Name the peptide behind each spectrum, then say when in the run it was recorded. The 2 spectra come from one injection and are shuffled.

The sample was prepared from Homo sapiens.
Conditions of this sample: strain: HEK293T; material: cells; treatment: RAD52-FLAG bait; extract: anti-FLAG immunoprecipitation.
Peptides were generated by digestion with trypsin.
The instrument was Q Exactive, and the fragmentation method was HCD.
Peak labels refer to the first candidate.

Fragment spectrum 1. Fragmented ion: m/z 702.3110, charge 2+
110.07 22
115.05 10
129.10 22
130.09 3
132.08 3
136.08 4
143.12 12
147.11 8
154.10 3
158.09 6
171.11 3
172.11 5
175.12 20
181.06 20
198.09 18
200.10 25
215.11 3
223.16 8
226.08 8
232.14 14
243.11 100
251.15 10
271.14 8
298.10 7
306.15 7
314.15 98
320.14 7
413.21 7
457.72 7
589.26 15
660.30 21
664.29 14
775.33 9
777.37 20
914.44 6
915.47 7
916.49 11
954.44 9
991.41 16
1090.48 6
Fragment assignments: y1 at 175.12; y2 at 232.14; y6 at 589.26; y7 at 660.30; y8 at 775.33; y10 at 991.41; y11 at 1090.48; b1 at 115.05; b2 at 243.11; b3 at 314.15; b4 at 413.21; y1-NH3 at 158.09; b2-NH3 at 226.08; a2 at 215.11; internal-AV-CO at 143.12; internal-AV at 171.11; internal-QA-CO at 172.11; internal-QA at 200.10
Peptide call: (carb)-AQAVSEDAGGNEGR (0.90)
tR = 17.5 min

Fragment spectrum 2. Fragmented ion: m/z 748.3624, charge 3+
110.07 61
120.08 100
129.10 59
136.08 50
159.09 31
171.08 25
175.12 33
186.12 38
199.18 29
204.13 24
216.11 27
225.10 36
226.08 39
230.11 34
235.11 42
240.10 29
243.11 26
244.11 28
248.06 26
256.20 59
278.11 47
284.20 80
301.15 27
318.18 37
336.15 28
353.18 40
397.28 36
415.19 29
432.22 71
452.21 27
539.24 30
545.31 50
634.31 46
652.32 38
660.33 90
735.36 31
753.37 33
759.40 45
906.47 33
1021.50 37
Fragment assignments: y2 at 204.13; y3 at 318.18; y4 at 432.22; y5 at 545.31; y6 at 660.33; y7 at 759.40; y8 at 906.47; y9 at 1021.50; b2 at 244.11; b4 at 452.21; b5 at 539.24; b6 at 652.32; b7 at 753.37; y1-H2O at 129.10; y2-H2O at 186.12; y3-NH3 at 301.15; y4-NH3 at 415.19; b6-H2O at 634.31; b7-H2O at 735.36; a2 at 216.11; internal-HS at 225.10; internal-TQ at 230.11; internal-QN at 243.11; immonium H at 110.07; immonium F at 120.08; immonium W at 159.09
Peptide call: GWAHSITQQNVDFVDLNNGK (0.99)
tR = 53.4 min